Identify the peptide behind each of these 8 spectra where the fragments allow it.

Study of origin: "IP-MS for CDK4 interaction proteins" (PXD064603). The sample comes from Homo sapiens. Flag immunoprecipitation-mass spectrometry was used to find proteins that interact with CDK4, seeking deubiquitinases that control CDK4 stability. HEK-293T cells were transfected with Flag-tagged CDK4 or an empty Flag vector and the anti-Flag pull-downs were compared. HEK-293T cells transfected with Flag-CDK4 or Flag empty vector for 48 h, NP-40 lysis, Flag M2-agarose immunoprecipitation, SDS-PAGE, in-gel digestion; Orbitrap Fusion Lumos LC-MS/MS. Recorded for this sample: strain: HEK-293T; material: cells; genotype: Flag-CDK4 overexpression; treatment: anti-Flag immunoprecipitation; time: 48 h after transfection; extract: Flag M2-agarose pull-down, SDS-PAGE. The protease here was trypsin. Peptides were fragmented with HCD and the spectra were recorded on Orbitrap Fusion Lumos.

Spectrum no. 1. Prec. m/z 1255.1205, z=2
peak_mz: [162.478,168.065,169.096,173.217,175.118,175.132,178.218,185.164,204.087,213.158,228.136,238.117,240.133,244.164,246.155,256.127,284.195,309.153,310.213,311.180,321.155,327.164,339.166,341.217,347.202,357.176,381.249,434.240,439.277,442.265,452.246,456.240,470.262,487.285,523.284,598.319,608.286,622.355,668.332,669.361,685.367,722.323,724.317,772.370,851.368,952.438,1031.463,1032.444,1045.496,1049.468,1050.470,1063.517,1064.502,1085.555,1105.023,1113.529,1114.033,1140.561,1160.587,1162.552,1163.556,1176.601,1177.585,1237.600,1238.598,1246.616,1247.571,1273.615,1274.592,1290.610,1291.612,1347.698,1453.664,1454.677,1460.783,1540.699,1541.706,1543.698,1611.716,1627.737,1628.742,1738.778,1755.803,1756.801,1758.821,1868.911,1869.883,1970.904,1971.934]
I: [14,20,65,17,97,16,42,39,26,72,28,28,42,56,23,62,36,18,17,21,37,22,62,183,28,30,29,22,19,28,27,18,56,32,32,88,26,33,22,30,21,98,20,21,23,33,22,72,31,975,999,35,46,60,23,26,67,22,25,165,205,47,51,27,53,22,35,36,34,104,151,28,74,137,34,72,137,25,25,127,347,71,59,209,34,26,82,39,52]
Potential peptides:
1) VLAPASTLQSSYQIPTENS(+27.99)M(+15.99)TAR: 50%
2) VLAPASTLQSSYQIPT(+27.99)ENSM(+15.99)TAR: 25%
3) VLAPASTLQSSYQIPTENSM(+15.99)T(+27.99)AR: 5%
From protein: Desmoglein-2 (DSG2, Q14126) | Position in protein: 1050-1072
Peak assignments (best match): 1050.470 -> y9, 1628.742 -> y14, 1756.801 -> y15, 1163.556 -> y10, 1291.612 -> y11, 1454.677 -> y12, 1541.706 -> y13, 175.118 -> y1, 1869.883 -> y16, 213.158 -> b2, 1032.444 -> y9-H2O, 1738.778 -> y15-H2O, 1114.033 -> y20++ M+1, 470.262 -> internal-PASTL, 185.164 -> a2, 1970.904 -> y17, 1273.615 -> y11-H2O, 284.195 -> b3, 1274.592 -> y11-NH3, 622.355 -> b7-H2O, 381.249 -> b4, 347.202 -> y3, 1113.529 -> y20++, 1611.716 -> y14-NH3, 246.155 -> y2, 1105.023 -> y20-NH3++, 1246.616 -> precursor-NH3++

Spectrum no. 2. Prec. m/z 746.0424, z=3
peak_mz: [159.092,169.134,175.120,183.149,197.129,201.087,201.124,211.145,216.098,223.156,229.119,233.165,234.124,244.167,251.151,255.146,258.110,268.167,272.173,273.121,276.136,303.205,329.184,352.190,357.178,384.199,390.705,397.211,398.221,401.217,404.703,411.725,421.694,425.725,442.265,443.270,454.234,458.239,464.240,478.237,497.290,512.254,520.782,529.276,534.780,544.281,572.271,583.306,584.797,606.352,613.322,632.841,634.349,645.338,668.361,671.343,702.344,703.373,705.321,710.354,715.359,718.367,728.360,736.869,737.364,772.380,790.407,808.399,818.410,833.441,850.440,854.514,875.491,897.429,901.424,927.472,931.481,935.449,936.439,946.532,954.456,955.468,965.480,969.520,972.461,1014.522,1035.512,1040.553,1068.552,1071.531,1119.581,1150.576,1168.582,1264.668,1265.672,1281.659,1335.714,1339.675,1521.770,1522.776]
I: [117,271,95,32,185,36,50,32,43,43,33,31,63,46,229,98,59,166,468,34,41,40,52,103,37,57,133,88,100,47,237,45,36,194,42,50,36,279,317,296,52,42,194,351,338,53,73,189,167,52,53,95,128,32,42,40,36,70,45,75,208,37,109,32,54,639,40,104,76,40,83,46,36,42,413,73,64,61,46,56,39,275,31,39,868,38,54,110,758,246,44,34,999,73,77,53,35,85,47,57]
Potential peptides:
1) LHFVHC(+71.04)FLPVAEGWAGEPR: 90%
Calculated mass: 2235.1048 Da | From protein: Unconventional myosin-XVIIIa (MYO18A, Q92614) | Position in protein: 1041-1059 | Order taken from the database: L1-H2
Peak assignments: 1168.582 -> y11, 972.461 -> y9, 1068.552 -> b8, 772.380 -> y7, 272.173 -> y2, 901.424 -> y8, 529.276 -> y5, 534.780 -> b8++, 478.237 -> b7++, 458.239 -> y4, 955.468 -> b7, 169.134 -> internal-PV-CO, 1071.531 -> y10, 404.703 -> b6++, 251.151 -> b2, 715.359 -> y6, 583.306 -> b9++, 197.129 -> internal-PV, 584.797 -> y11++, 268.167 -> internal-PVA, 634.349 -> b5, 159.092 -> W immonium, 1040.553 -> a8, 808.399 -> b6, 398.221 -> b3, 255.146 -> y2-NH3, 175.120 -> y1, 632.841 -> b10++, 397.211 -> internal-PVAE, 1265.672 -> b10 M+1, 572.271 -> internal-HC(+71.04)FL, 927.472 -> a7, 1264.668 -> b10, 258.110 -> internal-AEG, 1522.776 -> b13 M+1, 1281.659 -> y12, 497.290 -> b4, 606.352 -> a5, 1521.770 -> b13, 401.217 -> y3, 223.156 -> a2, 512.254 -> y5-NH3, 668.361 -> b11++, 954.456 -> y9-H2O, 357.178 -> internal-VAEG, 454.234 -> internal-PVAEG, 201.087 -> internal-AE, 1335.714 -> b11, 1150.576 -> y11-H2O, 211.145 -> internal-LP, 183.149 -> internal-LP-CO

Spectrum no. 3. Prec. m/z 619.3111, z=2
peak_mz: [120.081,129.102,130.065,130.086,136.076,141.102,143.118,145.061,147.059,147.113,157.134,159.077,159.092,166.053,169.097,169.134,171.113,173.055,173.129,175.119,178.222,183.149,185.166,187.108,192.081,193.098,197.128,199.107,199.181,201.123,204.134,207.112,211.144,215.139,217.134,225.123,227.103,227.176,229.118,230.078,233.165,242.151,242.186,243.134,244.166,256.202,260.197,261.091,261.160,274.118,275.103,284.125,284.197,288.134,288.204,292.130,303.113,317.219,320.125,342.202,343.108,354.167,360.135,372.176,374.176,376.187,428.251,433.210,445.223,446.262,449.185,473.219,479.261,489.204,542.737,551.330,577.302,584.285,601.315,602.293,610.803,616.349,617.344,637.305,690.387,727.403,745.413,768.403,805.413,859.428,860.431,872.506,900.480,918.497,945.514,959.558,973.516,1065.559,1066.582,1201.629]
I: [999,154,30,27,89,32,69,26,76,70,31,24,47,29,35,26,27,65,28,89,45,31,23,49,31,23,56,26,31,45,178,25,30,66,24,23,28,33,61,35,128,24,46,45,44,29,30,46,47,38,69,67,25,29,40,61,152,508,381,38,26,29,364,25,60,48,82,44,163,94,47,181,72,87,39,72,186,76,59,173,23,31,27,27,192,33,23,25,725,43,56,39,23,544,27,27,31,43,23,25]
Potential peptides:
1) DGFIDLME(+57.02)LK: 75%
Peak assignments: 120.081 -> F immonium, 805.413 -> y6, 918.497 -> y7, 320.125 -> b3, 690.387 -> y5, 577.302 -> y4, 129.102 -> y1-H2O, 233.165 -> internal-FI-CO, 446.262 -> y3, 428.251 -> y3-H2O, 147.113 -> y1, 173.055 -> b2, 292.130 -> a3, 229.118 -> internal-ID, 376.187 -> internal-FID, 261.160 -> internal-FI, 242.186 -> y2-H2O, 201.123 -> internal-ID-CO, 433.210 -> b4, 1065.559 -> y8, 342.202 -> internal-IDL, 260.197 -> y2, 130.086 -> y1-NH3, 145.061 -> a2, 610.803 -> precursor-NH3++, 900.480 -> y7-H2O

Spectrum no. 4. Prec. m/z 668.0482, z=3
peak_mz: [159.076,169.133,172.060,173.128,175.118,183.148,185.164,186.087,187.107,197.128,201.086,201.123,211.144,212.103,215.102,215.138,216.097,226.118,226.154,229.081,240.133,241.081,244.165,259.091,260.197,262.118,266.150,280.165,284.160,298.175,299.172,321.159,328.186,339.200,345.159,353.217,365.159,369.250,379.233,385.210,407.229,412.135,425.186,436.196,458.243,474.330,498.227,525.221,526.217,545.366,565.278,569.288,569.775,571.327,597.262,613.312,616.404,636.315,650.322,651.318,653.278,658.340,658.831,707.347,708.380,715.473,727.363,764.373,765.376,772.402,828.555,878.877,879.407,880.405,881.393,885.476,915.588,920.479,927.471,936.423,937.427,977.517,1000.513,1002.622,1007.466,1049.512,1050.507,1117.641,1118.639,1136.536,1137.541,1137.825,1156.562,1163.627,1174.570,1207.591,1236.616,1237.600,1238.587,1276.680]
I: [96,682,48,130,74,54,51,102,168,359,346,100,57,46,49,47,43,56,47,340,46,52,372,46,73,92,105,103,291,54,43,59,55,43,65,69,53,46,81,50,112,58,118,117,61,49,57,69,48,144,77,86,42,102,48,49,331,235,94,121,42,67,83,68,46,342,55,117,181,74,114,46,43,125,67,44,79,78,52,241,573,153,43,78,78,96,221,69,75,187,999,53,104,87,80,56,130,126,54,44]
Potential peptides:
1) IGC(+71.04)LLSGGLDSSLVAATLLK: 70%
Peak assignments: 715.473 -> y7, 616.404 -> y6, 545.366 -> y5, 828.555 -> y8, 1156.562 -> b12-H2O, 571.327 -> b5, 1174.570 -> b12, 915.588 -> y9, 1002.622 -> y10, 1118.639 -> y11 M+1, 772.402 -> b8, 260.197 -> y2, 1117.641 -> y11, 345.159 -> b3, 458.243 -> b4, 474.330 -> y4, 1000.513 -> b10

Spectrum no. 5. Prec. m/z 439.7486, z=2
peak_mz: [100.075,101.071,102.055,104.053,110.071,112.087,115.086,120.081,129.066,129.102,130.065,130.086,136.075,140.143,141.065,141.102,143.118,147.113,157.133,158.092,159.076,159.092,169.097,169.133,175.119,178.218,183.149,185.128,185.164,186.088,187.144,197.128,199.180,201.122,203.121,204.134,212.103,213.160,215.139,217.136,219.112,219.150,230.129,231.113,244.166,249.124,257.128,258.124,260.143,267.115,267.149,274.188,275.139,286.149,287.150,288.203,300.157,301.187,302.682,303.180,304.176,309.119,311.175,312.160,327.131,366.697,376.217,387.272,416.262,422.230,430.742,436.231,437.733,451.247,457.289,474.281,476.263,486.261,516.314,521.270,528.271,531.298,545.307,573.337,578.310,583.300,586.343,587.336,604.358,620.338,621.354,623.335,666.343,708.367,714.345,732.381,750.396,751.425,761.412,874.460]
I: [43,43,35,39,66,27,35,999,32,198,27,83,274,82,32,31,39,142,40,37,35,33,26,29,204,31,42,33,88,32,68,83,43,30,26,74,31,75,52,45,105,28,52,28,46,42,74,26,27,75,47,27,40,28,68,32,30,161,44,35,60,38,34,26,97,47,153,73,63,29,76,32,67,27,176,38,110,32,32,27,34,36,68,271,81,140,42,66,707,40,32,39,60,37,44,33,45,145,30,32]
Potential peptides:
1) (+27.99)-VFFRPGK: 75%
Peak assignments: 120.081 -> F immonium, 604.358 -> y5, 129.102 -> y1-H2O, 457.289 -> y4, 301.187 -> y3, 376.217 -> y6++, 751.425 -> y6, 147.113 -> y1, 130.086 -> y1-NH3, 578.310 -> b4, 430.742 -> precursor-H2O++, 257.128 -> b2-H2O, 204.134 -> y2, 304.176 -> internal-FR, 366.697 -> b6++, 302.682 -> y5++, 100.075 -> a1, 275.139 -> b2, 732.381 -> b6, 451.247 -> internal-FFR, 112.087 -> R-NH3 immonium

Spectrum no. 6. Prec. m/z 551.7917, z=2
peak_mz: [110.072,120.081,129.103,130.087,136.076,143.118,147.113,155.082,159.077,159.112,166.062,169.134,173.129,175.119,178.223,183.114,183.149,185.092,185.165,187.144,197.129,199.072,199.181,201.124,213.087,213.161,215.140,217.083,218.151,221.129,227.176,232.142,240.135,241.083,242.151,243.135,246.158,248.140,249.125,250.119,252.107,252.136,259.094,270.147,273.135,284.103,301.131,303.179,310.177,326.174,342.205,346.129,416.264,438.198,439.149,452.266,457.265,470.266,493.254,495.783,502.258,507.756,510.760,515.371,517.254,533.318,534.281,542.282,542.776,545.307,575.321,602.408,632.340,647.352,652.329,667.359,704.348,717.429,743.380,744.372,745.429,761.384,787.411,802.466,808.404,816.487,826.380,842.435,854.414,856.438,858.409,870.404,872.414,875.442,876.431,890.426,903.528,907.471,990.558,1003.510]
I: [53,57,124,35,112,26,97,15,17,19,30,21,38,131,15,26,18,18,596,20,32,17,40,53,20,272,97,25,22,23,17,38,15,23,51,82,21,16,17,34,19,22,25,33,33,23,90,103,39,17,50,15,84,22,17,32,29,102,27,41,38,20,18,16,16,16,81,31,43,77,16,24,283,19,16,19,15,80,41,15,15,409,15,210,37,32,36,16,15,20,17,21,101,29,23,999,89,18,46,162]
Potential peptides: unidentified

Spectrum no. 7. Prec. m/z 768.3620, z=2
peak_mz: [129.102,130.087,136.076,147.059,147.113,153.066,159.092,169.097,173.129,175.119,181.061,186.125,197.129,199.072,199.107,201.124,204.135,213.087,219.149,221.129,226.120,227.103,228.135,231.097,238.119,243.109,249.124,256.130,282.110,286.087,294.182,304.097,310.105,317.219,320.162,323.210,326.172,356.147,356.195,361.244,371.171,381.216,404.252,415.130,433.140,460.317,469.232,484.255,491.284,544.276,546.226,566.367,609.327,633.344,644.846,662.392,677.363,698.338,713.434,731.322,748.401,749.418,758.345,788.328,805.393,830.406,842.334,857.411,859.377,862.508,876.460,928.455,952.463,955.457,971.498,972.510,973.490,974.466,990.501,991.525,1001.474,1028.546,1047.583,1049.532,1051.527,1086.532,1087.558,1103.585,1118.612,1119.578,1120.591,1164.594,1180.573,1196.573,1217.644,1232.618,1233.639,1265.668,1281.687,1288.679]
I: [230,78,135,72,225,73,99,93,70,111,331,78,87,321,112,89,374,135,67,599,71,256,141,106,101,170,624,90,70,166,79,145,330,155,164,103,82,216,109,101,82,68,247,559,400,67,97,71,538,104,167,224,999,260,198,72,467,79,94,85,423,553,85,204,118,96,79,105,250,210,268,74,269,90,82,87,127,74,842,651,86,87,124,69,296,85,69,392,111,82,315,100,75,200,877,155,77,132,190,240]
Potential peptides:
1) (+42.01)-C(+57.02)TELNQAWSSLGK: 85%
Calculated mass: 1534.7086 Da | From protein: Spectrin alpha chain, non-erythrocytic 1 (SPTAN1, Q13813) | Position in protein: 1314-1326 | Order taken from the database: C1-T2
Peak assignments: 990.501 -> y9, 415.130 -> b3-H2O, 491.284 -> y5, 677.363 -> y6, 748.401 -> y7, 433.140 -> b3, 1103.585 -> y10, 204.135 -> y2, 876.460 -> y8, 404.252 -> y4, 129.102 -> y1-H2O, 147.113 -> y1, 788.328 -> b6, 546.226 -> b4, 286.087 -> b2-H2O, 317.219 -> y3, 1232.618 -> y11, 304.097 -> b2, 356.195 -> internal-LNQ, 159.092 -> W immonium, 842.334 -> b7-NH3, 130.087 -> y1-NH3, 186.125 -> y2-H2O

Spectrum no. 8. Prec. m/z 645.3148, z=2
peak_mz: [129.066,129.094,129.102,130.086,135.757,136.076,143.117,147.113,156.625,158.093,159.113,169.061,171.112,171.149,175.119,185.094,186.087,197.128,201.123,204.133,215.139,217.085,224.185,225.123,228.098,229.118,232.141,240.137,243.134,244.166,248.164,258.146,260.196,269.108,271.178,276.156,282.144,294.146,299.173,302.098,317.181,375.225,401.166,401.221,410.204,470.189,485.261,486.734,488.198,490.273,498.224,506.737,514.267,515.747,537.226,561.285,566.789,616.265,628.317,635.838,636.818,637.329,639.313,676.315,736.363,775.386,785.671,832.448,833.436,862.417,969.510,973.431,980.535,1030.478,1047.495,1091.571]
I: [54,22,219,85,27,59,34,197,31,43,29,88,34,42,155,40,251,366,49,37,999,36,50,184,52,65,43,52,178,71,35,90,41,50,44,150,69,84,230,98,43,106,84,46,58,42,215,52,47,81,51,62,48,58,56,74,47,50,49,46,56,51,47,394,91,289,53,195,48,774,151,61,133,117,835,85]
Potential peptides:
1) EIGQSVDE(+57.02)VEK: 65%
2) EIGQSVD(+57.02)EVEK: 5%
Peak assignments (best match): 215.139 -> a2, 1047.495 -> y9, 862.417 -> y7, 676.315 -> y5, 775.386 -> y6, 186.087 -> internal-GQ, 299.173 -> internal-IGQ, 129.102 -> y1-H2O, 147.113 -> y1, 225.123 -> b2-H2O, 243.134 -> b2, 276.156 -> y2, 1030.478 -> y9-NH3, 375.225 -> y3, 302.098 -> internal-DE(+57.02), 258.146 -> y2-H2O, 130.086 -> y1-NH3, 401.166 -> internal-VDE(+57.02), 561.285 -> y4, 282.144 -> b3-H2O, 229.118 -> internal-VE, 410.204 -> b4-H2O, 486.734 -> y8-H2O++, 498.224 -> b5-NH3, 201.123 -> internal-VE-CO, 488.198 -> internal-SVDE(+57.02), 158.093 -> internal-GQ-CO, 171.112 -> internal-IG, 143.117 -> internal-IG-CO